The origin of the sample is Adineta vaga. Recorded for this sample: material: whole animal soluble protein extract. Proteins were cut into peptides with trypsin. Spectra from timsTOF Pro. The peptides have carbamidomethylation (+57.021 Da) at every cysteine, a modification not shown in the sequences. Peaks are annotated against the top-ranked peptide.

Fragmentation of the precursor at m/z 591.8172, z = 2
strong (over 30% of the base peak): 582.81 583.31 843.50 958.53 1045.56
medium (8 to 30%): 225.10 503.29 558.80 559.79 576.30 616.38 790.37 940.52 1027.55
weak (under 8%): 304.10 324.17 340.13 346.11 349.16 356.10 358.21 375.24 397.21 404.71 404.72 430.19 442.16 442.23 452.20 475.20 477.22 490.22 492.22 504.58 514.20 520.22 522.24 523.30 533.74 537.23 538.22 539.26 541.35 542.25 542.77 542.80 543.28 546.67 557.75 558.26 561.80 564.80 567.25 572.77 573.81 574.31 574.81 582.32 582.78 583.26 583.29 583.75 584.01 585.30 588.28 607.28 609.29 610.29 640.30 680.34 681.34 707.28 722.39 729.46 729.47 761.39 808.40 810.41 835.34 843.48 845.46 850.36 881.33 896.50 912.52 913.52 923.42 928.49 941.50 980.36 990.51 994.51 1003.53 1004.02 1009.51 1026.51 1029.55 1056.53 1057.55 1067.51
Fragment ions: 340.13 is b3 | 358.21 is y3-NH3 | 375.24 is y3 | 404.71 is b7++ | 430.19 is internal-SN[Deamidated]NI | 503.29 is y4 | 539.26 is a5 | 567.25 is b5 | 582.81 is p-H2O++ | 583.29 is p-NH3++ | 583.31 is p-H2O++ isotope | 616.38 is y5 | 680.34 is b6 | 729.46 is y6 | 790.37 is b7-H2O | 808.40 is b7 | 843.50 is y7 | 940.52 is y8-H2O | 941.50 is y8-NH3 | 958.53 is y8 | 990.51 is b9-H2O | 1027.55 is y9-H2O | 1045.56 is y9
Candidates:
* HSN[Deamidated]NILQVTR (firm, 99%)
Monoisotopic mass: 1181.6153 Da | Error: +3.9 ppm | Share of listed intensity explained: 61% | Bond coverage: 7 of 9 | Precursor neutral mass: 1181.620 Da | Order not fixed by the main ion series: V8-R10